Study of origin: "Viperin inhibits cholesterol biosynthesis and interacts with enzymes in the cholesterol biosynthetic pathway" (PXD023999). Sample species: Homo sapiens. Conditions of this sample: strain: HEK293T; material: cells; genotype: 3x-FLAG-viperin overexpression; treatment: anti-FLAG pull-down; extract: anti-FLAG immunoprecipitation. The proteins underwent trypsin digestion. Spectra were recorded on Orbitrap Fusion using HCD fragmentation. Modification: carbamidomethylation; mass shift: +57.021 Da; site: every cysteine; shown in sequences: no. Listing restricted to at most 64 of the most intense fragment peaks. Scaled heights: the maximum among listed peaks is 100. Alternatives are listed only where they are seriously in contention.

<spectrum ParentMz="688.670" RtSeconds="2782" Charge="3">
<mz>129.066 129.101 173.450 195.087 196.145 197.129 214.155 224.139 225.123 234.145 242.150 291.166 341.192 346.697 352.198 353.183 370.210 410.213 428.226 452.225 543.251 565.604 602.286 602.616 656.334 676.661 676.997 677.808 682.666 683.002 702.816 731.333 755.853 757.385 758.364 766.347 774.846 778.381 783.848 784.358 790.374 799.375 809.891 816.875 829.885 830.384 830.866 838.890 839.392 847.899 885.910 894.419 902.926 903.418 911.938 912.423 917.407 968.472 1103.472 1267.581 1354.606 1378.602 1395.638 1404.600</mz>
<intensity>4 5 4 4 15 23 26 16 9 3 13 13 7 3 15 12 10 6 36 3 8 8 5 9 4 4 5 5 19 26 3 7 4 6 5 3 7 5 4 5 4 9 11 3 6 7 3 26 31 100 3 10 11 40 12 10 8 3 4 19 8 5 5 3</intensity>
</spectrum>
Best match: QLQPSRPGPGECTLDHGSK
Certainty: almost certain, 99%
Theoretical neutral mass: 2062.9854 Da | Explained intensity: 73% | Protein: Tonsoku-like protein (TONSL, Q96HA7) | Organism: Homo sapiens | Order not shown by the fragments: P7-P9, G10-E11, S18-K19
Fragment annotation: 234.145 (y2) | 291.166 (y3) | 428.226 (y4) | 543.251 (y5) | 656.334 (y6) | 757.385 (y7) | 917.407 (y8) | 1103.472 (y10) | 1354.606 (y13) | 677.808 (y13²⁺) | 755.853 (y14²⁺) | 799.375 (y15²⁺) | 847.899 (y16²⁺) | 565.604 (y16³⁺) | 911.938 (y17²⁺) | 968.472 (y18²⁺) | 242.150 (b2) | 370.210 (b3) | 129.101 (y1-H2O) | 410.213 (y4-H2O) | 790.374 (y15-H2O²⁺) | 838.890 (y16-H2O²⁺) | 839.392 (y16-NH3²⁺) | 902.926 (y17-H2O²⁺) | 903.418 (y17-NH3²⁺) | 224.139 (b2-H2O) | 225.123 (b2-NH3) | 352.198 (b3-H2O) | 353.183 (b3-NH3) | 346.697 (b6-H2O²⁺) | 809.891 (b15-H2O²⁺) | 214.155 (a2) | 682.666 (prec-H2O³⁺) | 683.002 (prec-NH3³⁺) | 195.087 (int(HG)) | 341.192 (int(PSR))